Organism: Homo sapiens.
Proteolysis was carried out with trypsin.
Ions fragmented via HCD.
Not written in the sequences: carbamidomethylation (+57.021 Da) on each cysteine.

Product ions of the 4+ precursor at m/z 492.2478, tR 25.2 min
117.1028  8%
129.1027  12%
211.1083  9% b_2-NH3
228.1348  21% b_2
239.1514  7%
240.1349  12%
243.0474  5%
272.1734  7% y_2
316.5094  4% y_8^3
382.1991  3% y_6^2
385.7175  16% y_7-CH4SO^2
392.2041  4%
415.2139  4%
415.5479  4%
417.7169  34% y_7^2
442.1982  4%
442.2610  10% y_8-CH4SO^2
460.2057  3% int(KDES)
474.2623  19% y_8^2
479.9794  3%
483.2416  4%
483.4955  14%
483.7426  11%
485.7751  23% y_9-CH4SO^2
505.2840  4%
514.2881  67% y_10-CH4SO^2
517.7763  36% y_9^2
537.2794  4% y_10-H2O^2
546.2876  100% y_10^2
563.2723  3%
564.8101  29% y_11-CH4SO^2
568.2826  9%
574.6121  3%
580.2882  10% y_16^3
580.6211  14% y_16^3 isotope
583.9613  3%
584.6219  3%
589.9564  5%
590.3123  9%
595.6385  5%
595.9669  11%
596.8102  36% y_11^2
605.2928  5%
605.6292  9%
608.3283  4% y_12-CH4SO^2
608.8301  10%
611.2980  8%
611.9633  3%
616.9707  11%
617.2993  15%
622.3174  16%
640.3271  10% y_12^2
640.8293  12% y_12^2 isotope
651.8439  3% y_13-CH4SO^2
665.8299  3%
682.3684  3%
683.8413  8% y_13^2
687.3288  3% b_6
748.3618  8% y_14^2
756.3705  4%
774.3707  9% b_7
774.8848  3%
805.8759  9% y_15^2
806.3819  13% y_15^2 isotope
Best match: VQKDESSTGSLAM(+15.99)STRPR
Assignment confidence: confident
Not ruled out: none
Molecular formula: C78H136N26O31S; Precursor mass error: +1.8 ppm; Cleavages seen: 12 of 17; Taxon: Homo sapiens; Observed mass: 1964.962 Da; Order not shown by the fragments: V1-Q2, M13-R16, P17-R18